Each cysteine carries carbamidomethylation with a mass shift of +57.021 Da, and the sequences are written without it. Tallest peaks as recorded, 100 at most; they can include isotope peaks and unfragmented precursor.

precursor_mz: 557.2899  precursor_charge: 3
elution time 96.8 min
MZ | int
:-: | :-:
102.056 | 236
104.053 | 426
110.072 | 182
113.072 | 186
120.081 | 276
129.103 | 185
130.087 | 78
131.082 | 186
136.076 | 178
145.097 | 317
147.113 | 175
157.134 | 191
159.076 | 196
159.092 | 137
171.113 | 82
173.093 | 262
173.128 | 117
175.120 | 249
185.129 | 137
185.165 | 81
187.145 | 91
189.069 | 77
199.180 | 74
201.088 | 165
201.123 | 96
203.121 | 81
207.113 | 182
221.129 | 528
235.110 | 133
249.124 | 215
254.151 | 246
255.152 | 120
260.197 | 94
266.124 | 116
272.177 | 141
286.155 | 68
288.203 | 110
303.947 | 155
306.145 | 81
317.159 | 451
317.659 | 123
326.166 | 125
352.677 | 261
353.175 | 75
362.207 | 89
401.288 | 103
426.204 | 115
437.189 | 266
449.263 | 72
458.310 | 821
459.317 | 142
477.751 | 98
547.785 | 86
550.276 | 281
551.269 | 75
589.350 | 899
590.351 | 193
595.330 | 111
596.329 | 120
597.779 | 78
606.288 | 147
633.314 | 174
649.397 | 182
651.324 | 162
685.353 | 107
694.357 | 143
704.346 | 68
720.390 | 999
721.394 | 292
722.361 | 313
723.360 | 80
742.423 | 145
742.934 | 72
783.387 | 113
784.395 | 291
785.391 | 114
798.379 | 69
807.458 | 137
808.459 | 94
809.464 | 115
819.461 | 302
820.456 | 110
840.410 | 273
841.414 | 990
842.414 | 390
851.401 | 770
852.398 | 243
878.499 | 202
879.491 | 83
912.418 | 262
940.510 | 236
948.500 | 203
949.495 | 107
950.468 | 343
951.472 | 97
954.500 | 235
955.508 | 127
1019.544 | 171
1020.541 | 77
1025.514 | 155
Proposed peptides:
#1 HQGNITAEVMMGILR (0.99)
Elemental formula: C70H120N22O21S2
Calculated monoisotopic mass: 1668.8440 Da
Precursor error: +2.3 ppm
Intensity explained: 52%
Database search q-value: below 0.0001
Protein: Secernin-2 (Scrn2, Q8VCA8)
Observed mass: 1668.848 Da
Order not shown by the fragments: H1-Q2, G3-N4
Peak assignments: y(1) 175.120; y(2) 288.203; y(3) 401.288; y(4) 458.310; y(5) 589.350; y(6) 720.390; y(7) 819.461; y(8) 948.500; y(9) 1019.544; b(2) 266.124; b(4) 437.189; b(5) 550.276; b(6) 651.324; b(6)^2 326.166; b(7) 722.361; b(8) 851.401; b(8)^2 426.204; b(9) 950.468; y(13)-NH3^2 694.357; b(6)-H2O 633.314; b(6)-H2O^2 317.159; b(7)-H2O 704.346; b(7)-H2O^2 352.677; b(11)-H2O^2 597.779; internal TA-CO 145.097; internal GI 171.113; internal TA 173.093; internal MG 189.069; internal AE 201.088; imm. E 102.056; imm. M 104.053; imm. H 110.072; b(6)-H2O^2 iso1 317.659; b(7)-H2O^2 iso1 353.175; y(4) iso1 459.317; y(5) iso1 590.351; y(6) iso1 721.394; b(7) iso1 723.360; b(8) iso1 852.398; y(8) iso1 949.495; b(9) iso1 951.472; y(9) iso1 1020.541

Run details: The biological material was derived from Mus musculus. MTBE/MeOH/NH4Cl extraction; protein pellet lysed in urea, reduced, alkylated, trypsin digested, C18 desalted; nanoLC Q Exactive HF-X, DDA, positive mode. Experimental condition: genotype: wild type; health: healthy. Digestion protease: trypsin. Recorded with HCD fragmentation (instrument: Q Exactive HF-X).